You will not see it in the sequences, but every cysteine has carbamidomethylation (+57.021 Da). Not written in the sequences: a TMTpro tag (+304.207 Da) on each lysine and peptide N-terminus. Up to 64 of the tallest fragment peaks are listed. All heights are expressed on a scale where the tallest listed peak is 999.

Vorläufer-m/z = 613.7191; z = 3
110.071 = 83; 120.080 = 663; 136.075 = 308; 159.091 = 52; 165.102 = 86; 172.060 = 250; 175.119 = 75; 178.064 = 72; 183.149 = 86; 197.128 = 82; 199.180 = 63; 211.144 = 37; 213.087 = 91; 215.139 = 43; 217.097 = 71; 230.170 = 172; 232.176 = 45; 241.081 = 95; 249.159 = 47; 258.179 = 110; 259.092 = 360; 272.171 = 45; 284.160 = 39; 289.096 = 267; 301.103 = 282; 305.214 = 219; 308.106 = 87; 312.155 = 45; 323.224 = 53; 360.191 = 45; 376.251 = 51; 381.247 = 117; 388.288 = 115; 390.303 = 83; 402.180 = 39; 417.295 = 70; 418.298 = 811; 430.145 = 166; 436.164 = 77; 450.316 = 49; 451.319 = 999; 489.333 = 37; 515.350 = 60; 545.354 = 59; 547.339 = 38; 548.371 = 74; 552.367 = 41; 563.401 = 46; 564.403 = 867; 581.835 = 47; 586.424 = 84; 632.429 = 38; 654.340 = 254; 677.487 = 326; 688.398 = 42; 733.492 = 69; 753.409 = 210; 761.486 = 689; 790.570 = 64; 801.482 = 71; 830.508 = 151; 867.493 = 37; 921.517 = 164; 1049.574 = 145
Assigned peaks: 451.319 y1 +K, 564.403 y2 +L, 677.487 y3 +I, 790.570 y4 +L, 418.298 b1 +L, 515.350 b2 +P, 761.486 b4 +VF, 921.517 b5 +C, 1049.574 b6 +Q, 390.303 a1, 586.424 a3, 733.492 a4, 197.128 int. PV, 289.096 int. CQ, 308.106 int. FC, 402.180 int. CQL, 436.164 int. FCQ, 120.080 imm(F), 305.214 tag ion
First choice: LPVFCQLILK
Chance of being right: 99%
Next best: none in contention
Modified residues: only the fixed ones
Chemical formula: C75[13C]14H149N15[15N]4O19S
Theoretical neutral mass: 1838.1349 Da
Mass error: +0.3 ppm
Explained intensity: 57%
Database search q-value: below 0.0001
Species: Mus musculus
Neutral mass: 1838.135 Da

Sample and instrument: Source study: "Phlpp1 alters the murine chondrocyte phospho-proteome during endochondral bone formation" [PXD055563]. The sample analysed here came from Mus musculus. Sample details: material: chondrocytes; extract: total protein (unenriched); fraction: 09. For digestion, trypsin was used. Analysis was carried out on Orbitrap Fusion Lumos.